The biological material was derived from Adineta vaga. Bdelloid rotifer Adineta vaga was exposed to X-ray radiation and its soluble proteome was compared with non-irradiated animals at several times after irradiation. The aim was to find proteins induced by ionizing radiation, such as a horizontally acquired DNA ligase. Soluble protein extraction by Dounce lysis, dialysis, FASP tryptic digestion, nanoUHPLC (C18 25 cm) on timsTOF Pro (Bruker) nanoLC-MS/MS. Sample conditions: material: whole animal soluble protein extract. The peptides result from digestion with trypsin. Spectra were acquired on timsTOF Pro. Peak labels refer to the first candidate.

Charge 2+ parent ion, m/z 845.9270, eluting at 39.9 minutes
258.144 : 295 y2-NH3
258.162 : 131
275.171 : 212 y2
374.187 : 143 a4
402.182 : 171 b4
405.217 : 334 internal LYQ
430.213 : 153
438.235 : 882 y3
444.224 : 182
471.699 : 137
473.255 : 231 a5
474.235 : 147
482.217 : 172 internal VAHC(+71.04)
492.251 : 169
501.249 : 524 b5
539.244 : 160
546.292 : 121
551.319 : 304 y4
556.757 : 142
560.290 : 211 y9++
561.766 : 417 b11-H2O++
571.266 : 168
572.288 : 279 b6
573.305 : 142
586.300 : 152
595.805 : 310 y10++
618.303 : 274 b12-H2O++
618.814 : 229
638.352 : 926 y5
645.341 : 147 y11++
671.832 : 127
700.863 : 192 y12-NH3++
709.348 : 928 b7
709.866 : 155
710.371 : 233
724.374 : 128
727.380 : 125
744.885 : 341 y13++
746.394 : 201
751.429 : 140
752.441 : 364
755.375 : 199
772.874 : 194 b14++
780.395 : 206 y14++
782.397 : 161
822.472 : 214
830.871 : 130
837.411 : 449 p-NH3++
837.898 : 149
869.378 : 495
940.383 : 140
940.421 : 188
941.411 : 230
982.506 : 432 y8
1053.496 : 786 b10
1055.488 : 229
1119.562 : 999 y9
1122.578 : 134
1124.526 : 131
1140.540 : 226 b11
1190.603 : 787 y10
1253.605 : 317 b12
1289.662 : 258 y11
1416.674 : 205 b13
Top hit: MAAQVAHC(+71.04)AVSLYQK
Estimated probability: 70%
Competing matches: none